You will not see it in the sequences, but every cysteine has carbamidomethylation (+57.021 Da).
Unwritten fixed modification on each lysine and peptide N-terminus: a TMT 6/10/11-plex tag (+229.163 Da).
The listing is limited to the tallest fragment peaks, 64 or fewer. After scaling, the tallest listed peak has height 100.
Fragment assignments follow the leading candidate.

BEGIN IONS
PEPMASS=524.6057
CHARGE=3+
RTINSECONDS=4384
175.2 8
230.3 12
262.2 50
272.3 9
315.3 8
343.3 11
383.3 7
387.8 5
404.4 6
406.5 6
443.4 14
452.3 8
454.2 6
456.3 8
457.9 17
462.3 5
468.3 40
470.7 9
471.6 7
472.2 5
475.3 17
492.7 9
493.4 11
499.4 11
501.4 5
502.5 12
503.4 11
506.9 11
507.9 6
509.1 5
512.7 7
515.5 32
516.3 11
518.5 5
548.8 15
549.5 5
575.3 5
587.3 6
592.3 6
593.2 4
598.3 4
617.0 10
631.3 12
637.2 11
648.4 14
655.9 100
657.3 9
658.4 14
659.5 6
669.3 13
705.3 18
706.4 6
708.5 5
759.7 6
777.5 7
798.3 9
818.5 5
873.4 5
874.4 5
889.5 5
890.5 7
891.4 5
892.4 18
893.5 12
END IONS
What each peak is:
  175.2 y1
  262.2 y2
  637.2 y5
  387.8 y6^2+
  452.3 y7^2+
  443.4 b2
  669.3 b4
  798.3 b5
  468.3 b6^2+
  598.3 b8^2+
  655.9 b9^2+
Top candidate: NVPEEHIFDSR
Confidence: 99%
Matched intensity: 35%
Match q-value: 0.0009
Protein match: 6-deoxyerythronolide-B synthase EryA1 (PAPYR_2110, A0ABQ8UUU9)
Position in protein: 4239-4249
Observed mass: 1570.795 Da
Cleavage: one end was not made by the enzyme
Order taken from the database: N1-V2, P3-E4, I7-F8

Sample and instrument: organism=Paratrimastix pyriformis. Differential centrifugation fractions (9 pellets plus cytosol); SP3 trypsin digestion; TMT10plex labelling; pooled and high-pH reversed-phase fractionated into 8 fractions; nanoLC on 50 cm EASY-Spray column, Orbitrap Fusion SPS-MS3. The sample: material: cells; tmt channels: differential centrifugation subcellular fractions (LOPIT). The sample was digested using trypsin. The fragmentation method was CID, and the measurements were made on Orbitrap Fusion. Expect fragment mass errors of up to 0.5 m/z.